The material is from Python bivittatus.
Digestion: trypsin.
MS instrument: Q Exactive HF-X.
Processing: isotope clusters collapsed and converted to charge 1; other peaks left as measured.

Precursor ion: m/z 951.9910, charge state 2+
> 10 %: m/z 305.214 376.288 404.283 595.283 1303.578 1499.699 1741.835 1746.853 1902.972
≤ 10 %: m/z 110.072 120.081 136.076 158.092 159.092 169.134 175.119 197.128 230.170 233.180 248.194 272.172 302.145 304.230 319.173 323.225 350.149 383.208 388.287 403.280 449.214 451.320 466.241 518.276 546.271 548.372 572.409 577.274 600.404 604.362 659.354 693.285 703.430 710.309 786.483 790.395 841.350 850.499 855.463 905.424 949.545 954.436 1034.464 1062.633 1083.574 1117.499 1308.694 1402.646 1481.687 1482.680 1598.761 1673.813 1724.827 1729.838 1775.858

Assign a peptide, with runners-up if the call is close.
1) [TMTpro]-VPVWYIMDEFGSR - 99%

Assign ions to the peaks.
120.081 is immonium F, 136.076 is immonium Y, 158.092 is y1-17, 159.092 is immonium W, 169.134 is internal PV-28, 175.119 is y1, 197.128 is internal PV, 302.145 is y3-17, 305.214 is cleaved tag, 319.173 is y3, 350.149 is internal WY, 376.288 is a1, 383.208 is internal PVW, 404.283 is b1, 449.214 is y4-17, 466.241 is y4, 546.271 is internal PVWY, 572.409 is a3, 577.274 is y5-18, 595.283 is y5, 600.404 is b3, 659.354 is internal PVWYI, 693.285 is y6-17, 710.309 is y6, 786.483 is b4, 790.395 is internal PVWYIM, 841.350 is y7, 949.545 is b5, 954.436 is y8, 1062.633 is b6, 1117.499 is y9, 1303.578 is y10, 1308.694 is b8, 1402.646 is y11, 1481.687 is y12-18, 1482.680 is y12-17, 1499.699 is y12, 1902.972 is p